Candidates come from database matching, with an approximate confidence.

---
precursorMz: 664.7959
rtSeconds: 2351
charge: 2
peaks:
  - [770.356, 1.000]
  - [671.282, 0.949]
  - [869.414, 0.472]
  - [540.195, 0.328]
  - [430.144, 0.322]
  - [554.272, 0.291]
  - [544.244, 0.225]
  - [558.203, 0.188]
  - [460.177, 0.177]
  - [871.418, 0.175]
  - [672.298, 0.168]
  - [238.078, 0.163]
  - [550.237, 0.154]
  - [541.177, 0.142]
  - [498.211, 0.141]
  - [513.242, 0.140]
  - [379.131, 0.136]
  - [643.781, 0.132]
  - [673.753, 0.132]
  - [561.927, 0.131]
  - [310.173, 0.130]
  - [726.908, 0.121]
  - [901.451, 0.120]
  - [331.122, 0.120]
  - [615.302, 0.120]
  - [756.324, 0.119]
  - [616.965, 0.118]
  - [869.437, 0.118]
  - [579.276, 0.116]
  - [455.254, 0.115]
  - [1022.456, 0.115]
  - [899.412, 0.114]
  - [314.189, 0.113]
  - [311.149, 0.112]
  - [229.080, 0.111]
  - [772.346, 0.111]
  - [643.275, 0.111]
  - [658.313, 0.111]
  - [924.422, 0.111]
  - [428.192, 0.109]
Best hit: DGTWVVLQNC(cam)H
Chance of being right: 99%
Theoretical neutral mass: 1327.5979 Da
Intensity explained: 44%
Bond coverage: 5 of 10
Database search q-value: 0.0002
Residues whose order the peaks leave open: D1-W4, N9-H11
Ions assigned: {"430.144": "y3+ +NC(cam)H", "558.203": "y4+ +Q", "671.282": "y5+ +L", "770.356": "y6+ +V", "869.437": "y7+ +V", "460.177": "b4+", "658.313": "b6+ +VV", "540.195": "y4-H2O+", "541.177": "y4-NH3+", "455.254": "internal-VLQN"}

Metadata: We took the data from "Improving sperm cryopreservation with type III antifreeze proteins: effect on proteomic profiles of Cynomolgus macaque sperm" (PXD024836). Experimental condition: organism: Macaca fascicularis; material: sperm. The digestion used trypsin. The spectra were recorded on timsTOF Pro.